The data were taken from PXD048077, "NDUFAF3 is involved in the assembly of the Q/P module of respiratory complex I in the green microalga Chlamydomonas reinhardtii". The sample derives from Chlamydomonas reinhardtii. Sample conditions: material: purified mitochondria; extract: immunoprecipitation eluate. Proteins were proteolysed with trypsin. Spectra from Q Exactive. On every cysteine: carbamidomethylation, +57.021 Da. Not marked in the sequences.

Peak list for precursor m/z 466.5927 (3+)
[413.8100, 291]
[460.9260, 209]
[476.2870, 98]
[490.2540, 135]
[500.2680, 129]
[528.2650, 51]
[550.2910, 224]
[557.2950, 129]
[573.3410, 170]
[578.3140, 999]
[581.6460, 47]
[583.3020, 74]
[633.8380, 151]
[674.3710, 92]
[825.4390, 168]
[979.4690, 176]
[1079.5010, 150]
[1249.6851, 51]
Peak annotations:
y4 476.2870
y5 +P 573.3410
y10^2+ 578.3140
b7 825.4390
y11-H2O^2+ 633.8380
p-NH3^3+ 460.9260
Candidate sequences:
1. LEPRPMTPTSLR (probable, 90%)
Precursor mass error: +4.7 ppm; Intensity explained: 54%; From protein: Large ribosomal subunit protein uL3m (CHLRE_01g022250v5, A0A2K3E681); Location: 128-139; Taxon: Chlamydomonas reinhardtii; Neutral mass: 1396.756 Da